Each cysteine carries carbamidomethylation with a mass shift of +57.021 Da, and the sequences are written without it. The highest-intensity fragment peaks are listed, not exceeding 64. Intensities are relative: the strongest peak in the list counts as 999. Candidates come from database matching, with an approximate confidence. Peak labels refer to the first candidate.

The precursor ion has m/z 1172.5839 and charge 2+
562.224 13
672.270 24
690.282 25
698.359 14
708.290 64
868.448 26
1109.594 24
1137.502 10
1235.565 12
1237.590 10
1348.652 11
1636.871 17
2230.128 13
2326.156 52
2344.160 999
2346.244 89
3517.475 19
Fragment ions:
m/z 698.359: y6
m/z 868.448: y8
m/z 1109.594: y10
m/z 1636.871: y15
m/z 2230.128: y21
m/z 708.290: b8
m/z 1235.565: b13
m/z 1348.652: b14
m/z 562.224: b7-H2O
m/z 690.282: b8-H2O
m/z 2344.160: precursor
Candidates, best first:
#1 GGGYGSTQPTMVVLQGLSGYLMK, probability 0.90
Modified residues: none | Monoisotopic mass: 2343.1603 Da | Precursor error: -3.0 ppm | Intensity explained: 86% | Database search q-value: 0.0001 | Precursor neutral mass: 2343.153 Da

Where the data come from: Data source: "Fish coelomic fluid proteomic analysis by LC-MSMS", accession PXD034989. Proteolysis was carried out with trypsin. Instrument: timsTOF Pro.